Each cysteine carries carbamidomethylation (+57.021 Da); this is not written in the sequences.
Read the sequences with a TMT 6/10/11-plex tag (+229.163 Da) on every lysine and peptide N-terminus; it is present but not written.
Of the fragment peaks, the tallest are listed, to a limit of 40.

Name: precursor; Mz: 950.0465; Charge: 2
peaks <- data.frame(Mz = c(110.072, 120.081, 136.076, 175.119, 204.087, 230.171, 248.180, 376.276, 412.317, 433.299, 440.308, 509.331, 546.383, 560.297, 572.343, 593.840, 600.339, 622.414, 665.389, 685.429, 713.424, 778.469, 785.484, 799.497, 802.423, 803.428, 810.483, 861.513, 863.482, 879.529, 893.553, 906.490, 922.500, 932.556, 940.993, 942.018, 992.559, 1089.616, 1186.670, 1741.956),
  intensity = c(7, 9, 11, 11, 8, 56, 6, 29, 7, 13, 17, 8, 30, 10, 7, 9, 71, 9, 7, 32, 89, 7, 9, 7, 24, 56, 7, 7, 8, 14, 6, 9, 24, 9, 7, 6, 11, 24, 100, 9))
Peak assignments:
immonium Y 136.076
intact tag 230.171
y1 376.276
a2 412.317
y2 433.299
b2 440.308
y3 546.383
a3 572.343
y9^2 593.840
b3 600.339
a4 685.429
b4 713.424
b5 810.483
y7 992.559
y8 1089.616
y9 1186.670
Matches:
#1 PICIPPPYADLGK, probability 99%
PTMs: only the fixed ones
Monoisotopic mass: 1898.0741 Da
Matched intensity: 65%
Backbone bonds with an ion: 8 of 12
Protein match: Non-selective voltage-gated ion channel VDAC2 (Vdac2, P81155)
Location: 12-24
Organism: Rattus norvegicus
Measured neutral mass: 1898.078 Da
Residues whose order the peaks leave open: P1-I2, P7-D10

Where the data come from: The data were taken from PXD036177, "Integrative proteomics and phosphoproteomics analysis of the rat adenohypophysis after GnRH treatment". The sample was taken from Rattus norvegicus. Conditions of this sample: material: adenohypophysis; multiplexed conditions: negative control and GnRH (gonadorelin) treated. The peptides result from digestion with trypsin. Setup: Q Exactive HF, HCD.